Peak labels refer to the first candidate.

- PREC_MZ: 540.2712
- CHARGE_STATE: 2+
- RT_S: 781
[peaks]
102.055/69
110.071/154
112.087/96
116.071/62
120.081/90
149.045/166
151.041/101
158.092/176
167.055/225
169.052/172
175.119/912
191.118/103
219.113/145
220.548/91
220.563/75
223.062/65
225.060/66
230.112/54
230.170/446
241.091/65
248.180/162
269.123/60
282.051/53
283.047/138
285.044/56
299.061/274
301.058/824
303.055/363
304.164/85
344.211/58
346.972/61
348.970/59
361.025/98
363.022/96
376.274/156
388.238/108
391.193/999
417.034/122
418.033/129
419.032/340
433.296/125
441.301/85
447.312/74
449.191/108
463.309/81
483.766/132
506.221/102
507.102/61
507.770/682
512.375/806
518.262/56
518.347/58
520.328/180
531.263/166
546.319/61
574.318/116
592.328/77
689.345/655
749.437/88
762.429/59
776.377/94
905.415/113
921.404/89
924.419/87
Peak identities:
y1	175.119
y2	304.164
y3	391.193
y4	506.221
b2	388.238
b3	574.318
b4	689.345
b5	776.377
b6	905.415
y1-NH3	158.092
a3	546.319
precursor-H2O 2+	531.263
Imm-E	102.055
Imm-R-NH3	112.087
whole tag	230.170
Best candidate: (+229.16)-GTWN(+0.98)SER (98%)
Modifications: a TMT 6/10/11-plex tag on the N-terminus and deamidation on N4
Formula: C43[13C]4H71N12[15N]O16
Precursor mass error: +3.0 ppm
Explained intensity: 36%
Measured neutral mass: 1078.528 Da

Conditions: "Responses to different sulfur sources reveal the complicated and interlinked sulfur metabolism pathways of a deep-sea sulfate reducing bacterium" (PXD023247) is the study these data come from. The sample comes from Oceanidesulfovibrio marinus. The sample: run type: fraction series; strain: CS1; material: cells. The protease here was trypsin. Measured on Q Exactive Plus (HCD).